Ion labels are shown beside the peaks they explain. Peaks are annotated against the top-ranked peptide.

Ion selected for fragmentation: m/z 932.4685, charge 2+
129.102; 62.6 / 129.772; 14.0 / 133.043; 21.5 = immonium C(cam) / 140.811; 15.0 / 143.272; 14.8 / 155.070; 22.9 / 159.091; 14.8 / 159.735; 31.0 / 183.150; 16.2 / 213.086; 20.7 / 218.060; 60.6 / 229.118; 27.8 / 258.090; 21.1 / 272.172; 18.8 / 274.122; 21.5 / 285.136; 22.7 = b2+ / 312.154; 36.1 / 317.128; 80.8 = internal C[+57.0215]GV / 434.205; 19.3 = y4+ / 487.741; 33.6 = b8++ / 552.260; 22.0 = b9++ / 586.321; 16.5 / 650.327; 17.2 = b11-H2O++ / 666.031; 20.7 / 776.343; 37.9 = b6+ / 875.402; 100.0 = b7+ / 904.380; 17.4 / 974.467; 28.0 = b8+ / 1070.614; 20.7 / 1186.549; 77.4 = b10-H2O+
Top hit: HFENTFVVETLIC[+57.0215]GVV
Probability: 90%
Chemical formula: C85H130N20O25S; Precursor error: -0.7 ppm; Matched intensity: 49%; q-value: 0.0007; Precursor neutral mass: 1862.922 Da

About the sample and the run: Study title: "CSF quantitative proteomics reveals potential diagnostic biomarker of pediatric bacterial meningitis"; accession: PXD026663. Species sampled: Homo sapiens. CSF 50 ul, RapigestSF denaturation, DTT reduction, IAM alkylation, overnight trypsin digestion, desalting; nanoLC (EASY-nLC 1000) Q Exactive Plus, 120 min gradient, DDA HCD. Recorded for this sample: material: cerebrospinal fluid. Peptides were produced with trypsin as the protease. The peak lists were processed by MaxQuant, which moves fragments of known charge to their 1+ m/z.